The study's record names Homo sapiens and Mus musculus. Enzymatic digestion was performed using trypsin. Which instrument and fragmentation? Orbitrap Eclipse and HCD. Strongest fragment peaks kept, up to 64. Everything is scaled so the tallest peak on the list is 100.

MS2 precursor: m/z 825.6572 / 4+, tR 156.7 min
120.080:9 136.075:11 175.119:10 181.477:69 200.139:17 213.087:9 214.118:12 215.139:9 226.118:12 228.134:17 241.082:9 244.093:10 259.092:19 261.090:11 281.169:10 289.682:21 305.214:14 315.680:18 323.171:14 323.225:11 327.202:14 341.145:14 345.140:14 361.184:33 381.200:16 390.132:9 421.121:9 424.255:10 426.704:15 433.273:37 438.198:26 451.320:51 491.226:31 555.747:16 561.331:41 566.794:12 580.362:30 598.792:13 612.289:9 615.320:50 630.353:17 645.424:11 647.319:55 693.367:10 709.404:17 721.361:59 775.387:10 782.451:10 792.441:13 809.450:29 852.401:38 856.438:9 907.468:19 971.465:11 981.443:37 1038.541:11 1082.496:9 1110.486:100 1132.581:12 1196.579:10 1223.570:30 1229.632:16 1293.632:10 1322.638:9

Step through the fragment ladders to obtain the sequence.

Precursor neutral mass is 3298.600 Da (m/z 825.6572, charge state 4+).

y ions in order from the C-terminus, measured from water plus a proton (19.018):
y1 451.320: +432.302 = K(+304.21)
y2 580.362: +129.042 = E
y3 709.404: +129.042 = E
y4 856.438: +147.034 = M(+15.99)
y5 971.465: +115.027 = D
y7 1196.579: +225.114 = tentatively P + Q, order unknown
y8 1293.632: +97.053 = P
The last y ion falls 2005.97 short of MH+, which corresponds to a gap of unknown composition

The b-ion series, read from the N-terminus, with a start of 1.007 (one proton):
b1 433.273: +432.266 = Q with the terminal +304.21
b2 561.331: +128.058 = Q
b3 721.361: +160.030 = C(+57.02)
b4 852.401: +131.040 = M
b5 981.443: +129.042 = E
b6 1110.486: +129.043 = E
b7 1223.570: +113.084 = L/I
b8 1322.638: +99.068 = V

Given the precursor mass, the b ion at 1322.638 and the y ion at 1293.632 break bonds that are 684.34 apart: a gap of unknown composition

Sequence with mass gaps: (tmtpro)-QQC(cam)MEELV(684.34 Da)P(225.114 Da)DM(ox)EEK(tmtpro). L is written for L/I.

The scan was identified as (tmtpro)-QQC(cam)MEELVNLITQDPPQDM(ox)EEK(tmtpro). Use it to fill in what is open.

The gap of 684.34 is NLITQD, calculated 684.344.
The gap of 225.114 is PQ, calculated 225.111.
The peptide's calculated mass is 3298.602 Da.

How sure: 0.99
Peak labels: b6 (1110.486); b3 (721.361); y8^2 (647.319); y1 (451.320); y8-CH4SO^2 (615.320); b2 (561.331); b4 (852.401); b5 (981.443); b1 (433.273); b7 (1223.570); y2 (580.362); internal QDPP (438.198); internal EE (259.092); y5-CH4SO (907.468); y3 (709.404); internal NL (228.134); internal NL-CO (200.139); y8-CH4SO (1229.632); internal LVN (327.202); internal TQD (345.140); internal PPQ (323.171); internal QDP (341.145); cleaved tag (305.214); y7^2 (598.792); y4-CH4SO (792.441); internal PQ (226.118); y7-CH4SO (1132.581); internal VN (214.118); y7-CH4SO^2 (566.794); y5 (971.465); internal ME (261.090); y8 (1293.632); y7 (1196.579); internal QD (244.093); a3 (693.367); internal MEE (390.132); internal IT (215.139); y6-NH3 (1082.496); internal EE-H2O (241.082); y4 (856.438); internal C(cam)ME (421.121); b8 (1322.638); internal DP (213.087)